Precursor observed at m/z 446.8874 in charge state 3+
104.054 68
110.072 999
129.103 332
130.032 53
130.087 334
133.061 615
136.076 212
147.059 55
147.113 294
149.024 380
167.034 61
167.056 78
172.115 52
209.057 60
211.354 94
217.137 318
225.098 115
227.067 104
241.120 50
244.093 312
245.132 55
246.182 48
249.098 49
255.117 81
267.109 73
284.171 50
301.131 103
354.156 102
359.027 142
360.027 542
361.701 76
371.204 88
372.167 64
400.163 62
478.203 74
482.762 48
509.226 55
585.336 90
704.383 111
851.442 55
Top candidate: DQMIEHTISHK [very high, 99%]
Theoretical neutral mass: 1337.6398 Da
Precursor mass error: +0.4 ppm
From protein: DNA-directed RNA polymerase subunit omega (rpoZ, O35011)
Position in protein: 35-45
Protein's organism: Bacillus subtilis
Stretches of unproven order: D1-Q2, T7-I8
Ions assigned: Imm-M = 104.054, Imm-H = 110.072, y1-H2O = 129.103, y1-NH3 = 130.087, y1 = 147.113, int. MI-CO = 217.137, int. SH = 225.098, b2-NH3 = 227.067, b2 = 244.093, int. MI = 245.132, int. EH-H2O = 249.098, int. EH = 267.109, y2 = 284.171, y6^2 = 361.701, y3 = 371.204, y8^2 = 482.762, y5 = 585.336, y6-H2O = 704.383, y7 = 851.442

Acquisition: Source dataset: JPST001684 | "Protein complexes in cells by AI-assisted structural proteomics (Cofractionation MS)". Source species: Bacillus subtilis subsp. subtilis str. 168. Conditions of this sample: strain: 168. Protease used: trypsin. Acquired on Q Exactive.